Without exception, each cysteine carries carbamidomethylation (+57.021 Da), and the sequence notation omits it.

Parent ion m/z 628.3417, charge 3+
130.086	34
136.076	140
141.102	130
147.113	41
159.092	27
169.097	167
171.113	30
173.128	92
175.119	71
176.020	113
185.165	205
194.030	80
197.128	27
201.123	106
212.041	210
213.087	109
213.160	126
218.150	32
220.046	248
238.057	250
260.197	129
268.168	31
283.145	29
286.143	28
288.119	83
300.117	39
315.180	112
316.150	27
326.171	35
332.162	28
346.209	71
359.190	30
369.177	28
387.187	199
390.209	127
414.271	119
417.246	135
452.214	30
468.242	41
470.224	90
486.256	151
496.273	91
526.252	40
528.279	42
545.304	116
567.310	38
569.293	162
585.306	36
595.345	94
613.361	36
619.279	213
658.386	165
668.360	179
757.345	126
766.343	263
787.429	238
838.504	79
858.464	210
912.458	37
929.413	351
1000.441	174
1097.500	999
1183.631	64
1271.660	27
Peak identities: {"130.086": "y1-NH3+", "147.113": "y1+", "185.165": "a2+", "213.160": "b2+", "300.117": "int SPD", "326.171": "int PDL", "346.209": "y3+", "359.190": "int ATVS", "417.246": "y4+", "496.273": "b5-H2O+", "526.252": "int PDLAE", "528.279": "y5-NH3+", "545.304": "y5+", "595.345": "b6-H2O+", "613.361": "b6+", "658.386": "y6+", "787.429": "y7+", "858.464": "y8+", "912.458": "b9+", "1183.631": "y11+"}
Sequence: VLEATVSPDLAELQAAQK
How sure: high, 98%
Formula: C82H139N21O29
Matched intensity: 24%
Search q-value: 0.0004
Source protein: Importin N-terminal domain-containing protein (NEMVEDRAFT_v1g182805, A7RWP4)
Position in protein: 6-23
Species: Nematostella vectensis
Measured neutral mass: 1882.003 Da

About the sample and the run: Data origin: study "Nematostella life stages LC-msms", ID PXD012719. Sample species: Nematostella vectensis. Digested with trypsin. Spectra were acquired on Q Exactive. The software merged each recognised isotope cluster into one peak at charge 1.